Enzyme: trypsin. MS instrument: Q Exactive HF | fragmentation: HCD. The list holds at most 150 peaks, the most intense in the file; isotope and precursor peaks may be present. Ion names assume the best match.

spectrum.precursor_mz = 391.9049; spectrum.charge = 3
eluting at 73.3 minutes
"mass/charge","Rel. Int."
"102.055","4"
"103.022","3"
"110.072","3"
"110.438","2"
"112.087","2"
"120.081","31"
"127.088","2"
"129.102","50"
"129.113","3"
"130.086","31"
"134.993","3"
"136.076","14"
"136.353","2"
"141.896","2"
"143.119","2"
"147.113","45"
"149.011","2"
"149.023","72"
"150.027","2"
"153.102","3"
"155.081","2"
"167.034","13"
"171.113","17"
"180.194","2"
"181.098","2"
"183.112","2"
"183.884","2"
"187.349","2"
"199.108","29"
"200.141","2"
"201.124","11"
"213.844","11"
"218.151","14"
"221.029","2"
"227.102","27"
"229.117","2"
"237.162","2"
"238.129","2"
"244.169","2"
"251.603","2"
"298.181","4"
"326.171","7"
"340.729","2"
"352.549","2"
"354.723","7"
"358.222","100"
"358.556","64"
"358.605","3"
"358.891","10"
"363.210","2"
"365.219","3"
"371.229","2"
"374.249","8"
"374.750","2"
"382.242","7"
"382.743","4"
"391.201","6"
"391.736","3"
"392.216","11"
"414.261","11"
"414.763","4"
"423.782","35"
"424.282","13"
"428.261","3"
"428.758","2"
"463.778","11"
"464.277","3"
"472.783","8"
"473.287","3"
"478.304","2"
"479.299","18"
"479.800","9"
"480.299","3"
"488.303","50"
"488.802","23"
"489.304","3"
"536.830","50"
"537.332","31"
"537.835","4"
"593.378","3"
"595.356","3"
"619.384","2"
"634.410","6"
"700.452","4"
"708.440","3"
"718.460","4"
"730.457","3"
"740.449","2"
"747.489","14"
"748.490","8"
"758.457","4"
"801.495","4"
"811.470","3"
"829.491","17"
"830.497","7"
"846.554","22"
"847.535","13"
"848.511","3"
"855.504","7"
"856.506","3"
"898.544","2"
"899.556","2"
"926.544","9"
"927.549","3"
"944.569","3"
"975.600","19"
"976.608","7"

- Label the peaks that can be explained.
  m/z 147.113: y1+ +K
m/z 218.151: y2+ +A
m/z 365.219: y3+ +F
m/z 183.112: y3++
m/z 478.304: y4+ +L
m/z 634.410: y5+ +R
m/z 747.489: y6+ +I
m/z 374.249: y6++
m/z 846.554: y7+ +V
m/z 423.782: y7++
m/z 975.600: y8+ +E
m/z 488.303: y8++
m/z 536.830: y9++ +P
m/z 358.222: y9+++
m/z 199.108: b2+ +TP
m/z 129.102: y1-H2O+
m/z 130.086: y1-NH3+
m/z 200.141: y2-H2O+
m/z 201.124: y2-NH3+
m/z 730.457: y6-NH3+
m/z 479.299: y8-H2O++
m/z 181.098: b2-H2O+
m/z 171.113: a2+
m/z 227.102: int(PE)
m/z 229.117: int(EV)
m/z 326.171: int(PEV)
m/z 595.356: int(PEVIR)
m/z 708.440: int(PEVIRL)
m/z 102.055: immonium E
m/z 112.087: immonium R-NH3
m/z 120.081: immonium F
m/z 129.113: immonium R
m/z 358.556: y9+++ isotope
m/z 358.891: y9+++ 2nd isotope
m/z 374.750: y6++ isotope
m/z 424.282: y7++ isotope
m/z 479.800: y8-H2O++ isotope
m/z 480.299: y8-H2O++ 2nd isotope
m/z 488.802: y8++ isotope
m/z 489.304: y8++ 2nd isotope
m/z 537.332: y9++ isotope
m/z 537.835: y9++ 2nd isotope
m/z 748.490: y6+ isotope
m/z 976.608: y8+ isotope

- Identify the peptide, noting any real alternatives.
  #1 TPEVIRLFAK	99%